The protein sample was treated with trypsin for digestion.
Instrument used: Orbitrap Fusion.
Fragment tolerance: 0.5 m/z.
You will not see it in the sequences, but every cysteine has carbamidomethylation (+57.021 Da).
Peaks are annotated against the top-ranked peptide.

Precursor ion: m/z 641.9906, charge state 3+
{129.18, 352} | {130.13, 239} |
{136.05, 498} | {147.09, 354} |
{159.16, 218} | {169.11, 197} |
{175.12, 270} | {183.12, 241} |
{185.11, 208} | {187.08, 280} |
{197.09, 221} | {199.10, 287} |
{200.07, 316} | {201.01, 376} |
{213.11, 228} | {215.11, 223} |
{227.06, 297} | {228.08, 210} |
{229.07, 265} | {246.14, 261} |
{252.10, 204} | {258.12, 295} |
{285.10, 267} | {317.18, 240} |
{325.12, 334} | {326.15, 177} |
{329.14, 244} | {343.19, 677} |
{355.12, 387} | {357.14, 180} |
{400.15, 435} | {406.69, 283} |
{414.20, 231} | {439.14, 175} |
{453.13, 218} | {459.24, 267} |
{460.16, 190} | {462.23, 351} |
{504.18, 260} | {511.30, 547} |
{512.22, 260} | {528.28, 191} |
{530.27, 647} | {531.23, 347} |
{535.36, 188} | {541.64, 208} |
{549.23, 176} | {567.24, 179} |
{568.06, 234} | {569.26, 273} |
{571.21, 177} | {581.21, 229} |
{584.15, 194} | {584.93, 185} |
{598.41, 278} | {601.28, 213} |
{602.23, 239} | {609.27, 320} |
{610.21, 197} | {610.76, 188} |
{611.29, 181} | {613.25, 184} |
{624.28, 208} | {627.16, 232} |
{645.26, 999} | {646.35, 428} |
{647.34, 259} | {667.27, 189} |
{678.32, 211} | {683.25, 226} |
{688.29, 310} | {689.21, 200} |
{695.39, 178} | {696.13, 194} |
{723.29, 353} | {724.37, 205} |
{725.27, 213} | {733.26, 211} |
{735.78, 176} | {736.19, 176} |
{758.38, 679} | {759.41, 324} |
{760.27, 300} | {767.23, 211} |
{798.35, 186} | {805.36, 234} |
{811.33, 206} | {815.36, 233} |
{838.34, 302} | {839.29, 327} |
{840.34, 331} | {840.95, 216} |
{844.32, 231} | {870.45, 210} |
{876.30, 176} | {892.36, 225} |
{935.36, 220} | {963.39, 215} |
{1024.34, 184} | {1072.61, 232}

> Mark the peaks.
y1 (147.09); b2-H2O (227.06); y2 (246.14); y3 (317.18); y5 (459.24); y6 (530.27); b5 (569.26); y7 (645.26); y7 13C (646.35); y14 2+ or a6 (678.32); b6-H2O (688.29); b14 2+ (733.26); y8 (758.38); y8 13C (759.41); y17 2+ or b17 2+ (840.34); b8-H2O (892.36)

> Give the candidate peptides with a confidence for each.
EDPLNHFGAGQLDAAAAVK
Reliability: 99%
Not ruled out: none

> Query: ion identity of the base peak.
m/z 645.26: y7, the last 7 residues (DAAAAVK), charge 1+.

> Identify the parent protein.
Peptidase S8 and S53, subtilisin, kexin, sedolisin (Tery_2196, Q112Z9), residues 389 to 407.

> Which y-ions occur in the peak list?
y1, y2, y3, y5, y6, y7 and y8.